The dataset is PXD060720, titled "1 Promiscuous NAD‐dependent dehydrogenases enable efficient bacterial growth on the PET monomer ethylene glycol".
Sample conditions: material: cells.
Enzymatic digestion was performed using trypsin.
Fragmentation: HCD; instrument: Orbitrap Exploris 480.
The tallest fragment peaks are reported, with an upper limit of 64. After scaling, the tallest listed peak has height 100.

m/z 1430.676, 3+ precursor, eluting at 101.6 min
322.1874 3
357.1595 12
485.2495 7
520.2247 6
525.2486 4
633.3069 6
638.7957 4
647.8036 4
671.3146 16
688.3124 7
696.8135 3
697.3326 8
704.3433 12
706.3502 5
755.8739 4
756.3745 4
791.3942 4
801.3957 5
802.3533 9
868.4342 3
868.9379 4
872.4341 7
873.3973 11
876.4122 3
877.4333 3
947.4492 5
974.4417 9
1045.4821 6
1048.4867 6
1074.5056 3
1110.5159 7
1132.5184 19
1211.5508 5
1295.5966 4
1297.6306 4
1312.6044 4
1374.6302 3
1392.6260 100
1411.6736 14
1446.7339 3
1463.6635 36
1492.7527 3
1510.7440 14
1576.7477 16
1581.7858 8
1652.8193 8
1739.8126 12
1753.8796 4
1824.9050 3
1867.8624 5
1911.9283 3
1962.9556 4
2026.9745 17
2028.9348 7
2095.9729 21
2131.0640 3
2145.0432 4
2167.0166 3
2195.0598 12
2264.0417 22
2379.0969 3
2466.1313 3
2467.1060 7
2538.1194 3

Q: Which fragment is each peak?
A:
* 322.1874 = y2 +FR
* 485.2495 = y3 +Y
* 671.3146 = y5 +GE
* 802.3533 = y6 +M
* 873.3973 = y7 +A
* 974.4417 = y8 +T
* 1045.4821 = y9 +A
* 1132.5184 = y10 +S
* 1295.5966 = y11 +Y
* 1392.6260 = y12 +P
* 696.8135 = y12 2+
* 1463.6635 = y13 +A
* 1576.7477 = y14 +L
* 1739.8126 = y15 +Y
* 1867.8624 = y16 +Q
* 2095.9729 = y18 +PM
* 1048.4867 = y18 2+
* 2167.0166 = y19 +A
* 2264.0417 = y20 +P
* 2379.0969 = y21 +D
* 2466.1313 = y22 +S
* 876.4122 = b8
* 947.4492 = b9 +A
* 1110.5159 = b10 +Y
* 1211.5508 = b11 +T
* 1312.6044 = b12 +T
* 1411.6736 = b13 +V
* 706.3502 = b13 2+
* 1510.7440 = b14 +V
* 755.8739 = b14 2+
* 1581.7858 = b15 +A
* 791.3942 = b15 2+
* 1652.8193 = b16 +A
* 1753.8796 = b17 +T
* 877.4333 = b17 2+
* 1824.9050 = b18 +A
* 1911.9283 = b19 +S
* 2026.9745 = b20 +D
* 2195.0598 = b22 +PA
* 1374.6302 = y12-H2O
* 688.3124 = y12-NH3 2+
* 647.8036 = b12-H2O 2+
* 697.3326 = b13-H2O 2+
* 1492.7527 = b14-H2O
* 868.4342 = b17-H2O 2+
* 868.9379 = b17-NH3 2+
* 1962.9556 = b20-CH4SO
* 2131.0640 = b22-CH4SO
* 357.1595 = internal-PMQ
* 520.2247 = internal-PMQY
* 525.2486 = internal-PAPMQ
* 633.3069 = internal-PMQYL
* 704.3433 = internal-PMQYLA
* 756.3745 = b14 2+ M+1

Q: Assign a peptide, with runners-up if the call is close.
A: KLEETGAM[+15.9949]AYTTVVAATASDPAPMQYLAPYSATAMGEYFR (confident)

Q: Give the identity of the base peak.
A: The peak at m/z 1392.6260 is assigned to y12, which represents the last 12 residues (PYSATAMGEYFR), charge 1+.

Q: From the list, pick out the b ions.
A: b8, b9, b10, b11, b12, b13, b14, b15, b16, b17, b18, b19, b20 and b22.